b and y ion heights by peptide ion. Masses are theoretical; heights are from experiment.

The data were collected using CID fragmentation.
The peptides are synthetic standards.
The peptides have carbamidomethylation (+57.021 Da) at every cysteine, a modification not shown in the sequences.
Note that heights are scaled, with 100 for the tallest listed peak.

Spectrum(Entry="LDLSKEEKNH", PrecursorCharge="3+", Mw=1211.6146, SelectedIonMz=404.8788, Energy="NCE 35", mz_values=[156.077, 229.118, 264.132, 270.120, 328.654, 343.690, 392.701, 398.215, 436.217, 472.258, 492.759, 527.257, 529.280, 550.273, 656.300, 686.372], intensity_values=[2, 11, 4, 1, 3, 4, 4, 3, 12, 2, 100, 1, 3, 46, 1, 2], assignment=["y1", "b2", "y4^2", "y2", "y5^2", "b6^2", "y6^2", "y3", "y7^2", "b8^2", "y8^2", "y4", "b9^2", "y9^2", "y5", "b6"])

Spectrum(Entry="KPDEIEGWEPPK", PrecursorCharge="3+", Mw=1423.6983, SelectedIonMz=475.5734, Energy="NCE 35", mz_values=[147.113, 226.155, 235.634, 244.166, 292.158, 328.674, 341.182, 357.184, 385.190, 421.706, 470.225, 542.769, 583.309, 591.277, 600.283, 639.804, 648.809, 656.340, 712.351, 713.362, 769.373, 842.404, 955.452], intensity_values=[1, 5, 1, 15, 4, 19, 87, 100, 17, 23, 29, 70, 87, 8, 2, 11, 1, 31, 41, 81, 11, 8, 3], assignment=["y1", "b2", "y4^2", "y2", "b5^2", "y5^2", "b3", "y6^2", "b7^2", "y7^2", "b4", "y9^2", "b5", "b10^2", "y10^2", "b11^2", "y11^2", "y5", "b6", "y6", "b7", "y7", "b8"])

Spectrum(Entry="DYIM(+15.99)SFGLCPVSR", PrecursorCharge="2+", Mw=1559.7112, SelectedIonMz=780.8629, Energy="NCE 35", mz_values=[262.151, 279.098, 361.219, 392.182, 394.708, 458.272, 468.242, 511.758, 539.217, 585.276, 618.303, 626.249, 641.818, 723.349, 731.387, 773.317, 788.408, 830.339, 935.477, 943.423, 1022.509, 1103.454, 1169.544, 1200.506, 1282.628, 1299.575, 1386.607], intensity_values=[6, 10, 4, 6, 2, 75, 4, 6, 24, 22, 100, 16, 31, 8, 37, 20, 92, 20, 29, 71, 49, 73, 33, 20, 6, 20, 20], assignment=["y2", "b2", "y3", "b3", "y7^2", "y4", "y8^2", "y9^2", "b4", "y10^2", "y5", "b5", "y11^2", "y12^2", "y6", "b6", "y7", "b7", "y8", "b8", "y9", "b9", "y10", "b10", "y11", "b11", "b12"])

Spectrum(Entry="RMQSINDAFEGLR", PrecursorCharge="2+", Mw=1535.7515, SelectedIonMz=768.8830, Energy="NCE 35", mz_values=[288.149, 345.224, 346.690, 416.207, 458.719, 474.267, 503.239, 596.774, 616.324, 621.336, 692.373, 730.366, 807.400, 845.393, 916.431, 921.442, 1034.526, 1063.499, 1121.559, 1192.542, 1249.563, 1362.647, 1380.658], intensity_values=[2, 19, 3, 2, 1, 2, 2, 2, 4, 3, 100, 6, 3, 95, 9, 4, 3, 8, 5, 25, 8, 7, 8], assignment=["b2", "y3", "y6^2", "b3", "b8^2", "y4", "b4", "b10^2", "b5", "y5", "y6", "b6", "y7", "b7", "b8", "y8", "y9", "b9", "y10", "b10", "b11", "b12", "y12"])

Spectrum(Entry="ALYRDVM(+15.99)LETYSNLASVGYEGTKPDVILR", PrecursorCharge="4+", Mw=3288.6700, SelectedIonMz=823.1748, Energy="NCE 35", mz_values=[420.769, 433.215, 489.758, 500.355, 504.293, 554.279, 573.321, 604.803, 619.320, 640.346, 645.856, 674.367, 686.334, 694.700, 712.435, 718.388, 723.901, 728.383, 729.850, 767.417, 771.397, 786.872, 802.936, 809.092, 840.530, 843.414, 858.104, 859.478, 860.088, 865.424, 878.932, 891.126, 892.439, 916.499, 922.448, 929.469, 941.578, 960.015, 963.804, 971.983, 978.508, 981.502, 998.599, 1000.493, 1001.499, 1035.857, 1039.193, 1041.547, 1073.552, 1092.071, 1107.550, 1127.642, 1156.592, 1208.598, 1213.134, 1225.581], intensity_values=[1, 3, 3, 3, 1, 9, 1, 11, 1, 1, 9, 30, 4, 4, 7, 5, 9, 5, 7, 38, 3, 9, 100, 8, 2, 38, 2, 19, 8, 9, 11, 2, 2, 25, 6, 2, 3, 41, 6, 4, 5, 2, 1, 5, 2, 2, 2, 19, 3, 17, 8, 2, 4, 4, 2, 2], assignment=["y7^2", "b7^2", "b8^2", "y4", "b4", "b9^2", "y16^3", "b10^2", "b5", "y18^3", "y11^2", "y12^2", "b11^2", "y19^3", "y6", "b6", "y13^2", "y20^3", "b12^2", "y14^2", "y21^3", "b13^2", "y15^2", "y22^3", "y7", "b14^2", "y23^3", "y16^2", "b23^3", "b7", "b15^2", "y24^3", "b24^3", "y17^2", "b16^2", "y25^3", "y8", "y18^2", "b26^3", "b17^2", "b8", "y26^3", "y9", "b18^2", "b27^3", "y27^3", "b28^3", "y19^2", "y28^3", "y20^2", "b9", "y10", "y21^2", "b10", "y22^2", "b22^2"])